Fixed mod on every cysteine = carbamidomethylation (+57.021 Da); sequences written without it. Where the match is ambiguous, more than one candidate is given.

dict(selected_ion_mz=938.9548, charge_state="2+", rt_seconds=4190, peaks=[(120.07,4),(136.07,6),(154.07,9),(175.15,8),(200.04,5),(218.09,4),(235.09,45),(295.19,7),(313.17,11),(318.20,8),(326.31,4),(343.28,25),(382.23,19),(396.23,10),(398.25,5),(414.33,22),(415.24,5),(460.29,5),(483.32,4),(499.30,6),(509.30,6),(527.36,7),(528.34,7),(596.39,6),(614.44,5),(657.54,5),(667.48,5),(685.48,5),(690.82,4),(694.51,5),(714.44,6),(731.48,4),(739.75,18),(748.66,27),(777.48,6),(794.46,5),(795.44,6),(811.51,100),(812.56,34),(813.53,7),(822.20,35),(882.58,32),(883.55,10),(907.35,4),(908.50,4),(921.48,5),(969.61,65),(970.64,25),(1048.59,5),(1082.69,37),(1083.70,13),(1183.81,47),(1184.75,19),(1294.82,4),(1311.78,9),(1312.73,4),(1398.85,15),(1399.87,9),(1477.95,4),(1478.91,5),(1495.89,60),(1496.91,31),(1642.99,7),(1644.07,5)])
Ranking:
- SM[Oxidation]FPSQTLSAPWNAPAR (confidence 0.99)
Mods: oxidation on M2; Elemental formula: C83H125N23O25S; Monoisotopic mass: 1875.8938 Da; Precursor mass error: +0.7 ppm; Share of listed intensity explained: 86%; Bonds covered: 14 of 16; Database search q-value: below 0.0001; Protein match: Uncharacterized protein (TGME49_245640, A0A125YPZ5); Location: 127-143; Species: Toxoplasma gondii; Precursor neutral mass: 1875.895 Da; Stretches of unproven order: S1-M2, P15-A16
Marked peaks: {"120.07": "imm F", "175.15": "y1", "235.09": "b2", "326.31": "y3-NH3", "343.28": "y3", "382.23": "b3", "396.23": "y4-H2O", "414.33": "y4", "415.24": "y4 iso1", "528.34": "y5", "694.51": "b6", "714.44": "y6", "739.75": "y14-H2O 2+", "748.66": "y14 2+", "777.48": "b7-H2O", "794.46": "y7-NH3", "795.44": "b7", "811.51": "y7", "812.56": "y7 iso1", "822.20": "y15 2+", "882.58": "y8", "883.55": "y8 iso1", "908.50": "b8", "969.61": "y9", "970.64": "y9 iso1", "1048.59": "b10-H2O", "1082.69": "y10", "1083.70": "y10 iso1", "1183.81": "y11", "1184.75": "y11 iso1", "1294.82": "y12-NH3", "1311.78": "y12", "1312.73": "y12 iso1", "1398.85": "y13", "1399.87": "y13 iso1", "1477.95": "y14-H2O", "1478.91": "y14-NH3", "1495.89": "y14", "1496.91": "y14 iso1", "1642.99": "y15", "1644.07": "y15 iso1"}

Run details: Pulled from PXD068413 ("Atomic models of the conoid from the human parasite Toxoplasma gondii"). The sample material stems from Toxoplasma gondii. Cleaved with trypsin. Instrument = Orbitrap Eclipse. Fragment masses are of low resolution, good to about 0.5 m/z.